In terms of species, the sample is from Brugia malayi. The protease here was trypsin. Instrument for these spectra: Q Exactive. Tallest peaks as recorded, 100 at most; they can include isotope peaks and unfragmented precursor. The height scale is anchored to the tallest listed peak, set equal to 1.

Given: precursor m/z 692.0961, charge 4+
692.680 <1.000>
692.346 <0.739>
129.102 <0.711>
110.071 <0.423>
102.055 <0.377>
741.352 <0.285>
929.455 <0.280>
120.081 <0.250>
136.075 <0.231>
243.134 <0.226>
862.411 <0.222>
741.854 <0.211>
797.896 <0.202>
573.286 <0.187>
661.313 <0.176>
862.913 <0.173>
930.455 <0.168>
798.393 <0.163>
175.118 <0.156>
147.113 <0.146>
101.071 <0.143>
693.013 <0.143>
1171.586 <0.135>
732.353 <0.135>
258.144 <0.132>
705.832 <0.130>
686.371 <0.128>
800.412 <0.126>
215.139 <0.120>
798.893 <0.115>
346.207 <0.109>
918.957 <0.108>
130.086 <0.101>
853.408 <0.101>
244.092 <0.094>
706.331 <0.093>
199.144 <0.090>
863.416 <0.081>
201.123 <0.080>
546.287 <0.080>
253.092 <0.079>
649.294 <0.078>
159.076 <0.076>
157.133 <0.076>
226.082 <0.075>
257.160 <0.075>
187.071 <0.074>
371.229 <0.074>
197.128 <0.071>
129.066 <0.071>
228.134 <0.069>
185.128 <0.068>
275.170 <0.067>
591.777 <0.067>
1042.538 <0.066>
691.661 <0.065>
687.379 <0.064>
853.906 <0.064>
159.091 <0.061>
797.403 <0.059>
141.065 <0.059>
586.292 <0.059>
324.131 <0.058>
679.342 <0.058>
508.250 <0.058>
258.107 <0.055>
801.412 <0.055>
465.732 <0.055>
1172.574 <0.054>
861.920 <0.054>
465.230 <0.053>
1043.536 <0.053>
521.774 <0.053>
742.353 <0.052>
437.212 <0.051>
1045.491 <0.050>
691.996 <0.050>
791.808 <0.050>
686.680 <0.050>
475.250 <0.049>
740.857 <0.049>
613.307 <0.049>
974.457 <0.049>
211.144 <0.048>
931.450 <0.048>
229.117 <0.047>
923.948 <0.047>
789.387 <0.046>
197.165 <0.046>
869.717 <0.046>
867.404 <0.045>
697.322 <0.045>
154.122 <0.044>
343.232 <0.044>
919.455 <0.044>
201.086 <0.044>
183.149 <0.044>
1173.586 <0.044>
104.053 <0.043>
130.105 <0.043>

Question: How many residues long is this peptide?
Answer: Length: 25 residues.

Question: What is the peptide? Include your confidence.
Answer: KLESDINELEIALDHANQAN(+0.98)AEAQK
How sure: almost certain

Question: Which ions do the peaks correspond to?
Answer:
mz,ion
147.113,y1
275.170,y2
346.207,y3
475.250,y4
546.287,y5
661.313,y6
732.353,y7
974.457,y9
1045.491,y10
591.777,y11++
649.294,y12++
705.832,y13++
741.352,y14++
797.896,y15++
862.411,y16++
918.957,y17++
371.229,b3
573.286,b5
686.371,b6
800.412,b7
929.455,b8
465.230,b8++
1042.538,b9
521.774,b9++
1171.586,b10
586.292,b10++
129.102,y1-H2O
130.086,y1-NH3
257.160,y2-H2O
258.144,y2-NH3
697.322,y13-NH3++
789.387,y15-NH3++
853.408,y16-H2O++
343.232,a3
157.133,int. IA-CO
159.076,int. AN(+0.98)-CO
185.128,int. IA
187.071,int. AN(+0.98)
201.086,int. AE
201.123,int. DI-CO
215.139,int. LE-CO
226.082,int. NE-H2O
228.134,int. IN
229.117,int. DI
243.134,int. LE
244.092,int. NE
253.092,int. DH
258.107,int. AN(+0.98)A
324.131,int. DHA
437.212,int. ALDH
101.071,imm(Q)
102.055,imm(E)
110.071,imm(H)
130.105,y1-H2O isotope
465.732,b8++ isotope
687.379,b6 isotope
706.331,y13++ isotope
741.854,y14++ isotope
742.353,y14++ 2nd isotope
798.393,y15++ isotope
798.893,y15++ 2nd isotope
801.412,b7 isotope
853.906,y16-H2O++ isotope
862.913,y16++ isotope
863.416,y16++ 2nd isotope
919.455,y17++ isotope
930.455,b8 isotope
1043.536,b9 isotope

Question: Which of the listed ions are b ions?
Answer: b3, b5, b6, b7, b8, b9 and b10.

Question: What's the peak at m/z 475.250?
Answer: m/z 475.250 = y4; the last 4 residues (EAQK), charge 1+.

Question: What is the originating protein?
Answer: Myosin heavy chain (Q04009), residues 1624 to 1648; number of other genes with the same peptide: 2.

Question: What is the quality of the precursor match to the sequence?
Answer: The m/z calculates to 692.0952, so the error is +1.4 ppm.